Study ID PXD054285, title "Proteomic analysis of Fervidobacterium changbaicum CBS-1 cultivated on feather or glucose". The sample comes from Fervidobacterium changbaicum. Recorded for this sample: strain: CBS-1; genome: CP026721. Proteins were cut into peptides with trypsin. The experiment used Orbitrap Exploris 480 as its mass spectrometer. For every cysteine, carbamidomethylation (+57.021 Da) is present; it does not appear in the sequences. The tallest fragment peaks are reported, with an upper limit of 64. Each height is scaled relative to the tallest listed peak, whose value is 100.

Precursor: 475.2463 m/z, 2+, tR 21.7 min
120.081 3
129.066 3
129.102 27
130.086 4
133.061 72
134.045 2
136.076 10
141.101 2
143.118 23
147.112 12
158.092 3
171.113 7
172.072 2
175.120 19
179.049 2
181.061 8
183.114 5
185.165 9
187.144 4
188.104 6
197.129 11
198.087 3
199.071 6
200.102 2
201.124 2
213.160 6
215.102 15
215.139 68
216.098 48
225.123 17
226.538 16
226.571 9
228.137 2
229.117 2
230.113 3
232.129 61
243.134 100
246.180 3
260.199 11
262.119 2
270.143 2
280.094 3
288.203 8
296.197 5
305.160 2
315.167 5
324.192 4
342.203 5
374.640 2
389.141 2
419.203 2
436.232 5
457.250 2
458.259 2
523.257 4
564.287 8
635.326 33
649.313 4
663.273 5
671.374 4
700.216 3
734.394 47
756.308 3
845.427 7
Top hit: SQVAQNFR
Probability: 0.99
Next best: none in contention
PTMs: none; Monoisotopic mass: 948.4777 Da; Backbone bonds with an ion: 5 of 7; Protein match: Type II secretion system protein (CBS1_09970, A0ABX5QTY4); Organism: Fervidobacterium changbaicum; Cleavage: one end was not made by the enzyme; Stretches of unproven order: S1-Q2, N6-F7
Assigned peaks:
- imm. F, 120.08
- y1-NH3, 158.09
- y1, 175.12
- a2, 188.10
- b2-H2O, 198.09
- b2-NH3, 199.07
- b2, 216.10
- y2-NH3, 305.16
- b3, 315.17
- y3-NH3, 419.20
- y3, 436.23
- y4, 564.29
- y5, 635.33
- y6, 734.39
- y7-NH3, 845.43